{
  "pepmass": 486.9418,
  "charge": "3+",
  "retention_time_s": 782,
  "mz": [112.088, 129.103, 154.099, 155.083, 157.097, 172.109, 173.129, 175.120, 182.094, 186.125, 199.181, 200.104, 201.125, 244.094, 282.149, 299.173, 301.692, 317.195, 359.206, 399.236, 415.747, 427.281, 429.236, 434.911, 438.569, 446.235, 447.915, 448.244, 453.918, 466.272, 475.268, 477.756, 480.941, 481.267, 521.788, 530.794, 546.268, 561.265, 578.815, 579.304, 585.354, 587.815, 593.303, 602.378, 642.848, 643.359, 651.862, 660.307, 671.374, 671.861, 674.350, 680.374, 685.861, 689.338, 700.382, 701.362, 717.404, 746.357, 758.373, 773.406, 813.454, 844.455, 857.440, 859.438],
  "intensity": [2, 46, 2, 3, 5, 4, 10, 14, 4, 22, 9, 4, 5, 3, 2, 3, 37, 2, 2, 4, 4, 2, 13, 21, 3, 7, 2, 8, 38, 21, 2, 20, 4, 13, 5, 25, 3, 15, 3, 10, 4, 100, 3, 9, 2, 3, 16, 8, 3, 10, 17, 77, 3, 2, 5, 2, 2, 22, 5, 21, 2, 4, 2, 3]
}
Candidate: VGKNETLDSALRR, probability 0.99
Modifications: none; Calculated mass: 1457.7950 Da; Error: +5.8 ppm; Share of listed intensity explained: 71%; Bond coverage: 9 of 12; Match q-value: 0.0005; Observed mass: 1457.804 Da
Assigned peaks: 587.815: y10++; 680.374: y12++; 129.103: a2; 453.918: y12+++; 301.692: y5++; 530.794: y9++; 186.125: int(GK); 434.911: y11+++; 466.272: y8++; 651.862: y11++; 175.120: y1; 481.267: parent-NH3+++; 579.304: y10-NH3++; 671.861: y12-NH3++; 602.378: y5; 157.097: b2; 521.788: y9-H2O++; 700.382: y6-NH3; 415.747: y7++; 480.941: parent-H2O+++; 585.354: y5-NH3; 399.236: b4; 578.815: y10-H2O++; 244.094: int(NE); 671.374: y12-H2O++; 112.088: imm R-NH3; 717.404: y6; 642.848: b12++; 359.206: y6++; 813.454: y7-NH3; 857.440: b8; 427.281: y3-NH3

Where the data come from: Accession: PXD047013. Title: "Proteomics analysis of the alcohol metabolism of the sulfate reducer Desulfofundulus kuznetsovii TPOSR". In terms of species, the sample is from Desulfofundulus sp. TPOSR. Recorded for this sample: strain: TPOSR (DSM 110707); genome: GCF_011393055.1; material: cells; treatment: methanol (20 mM) as electron donor; time: mid-exponential phase. The proteins underwent trypsin digestion. Measured on Orbitrap Exploris 480 (HCD).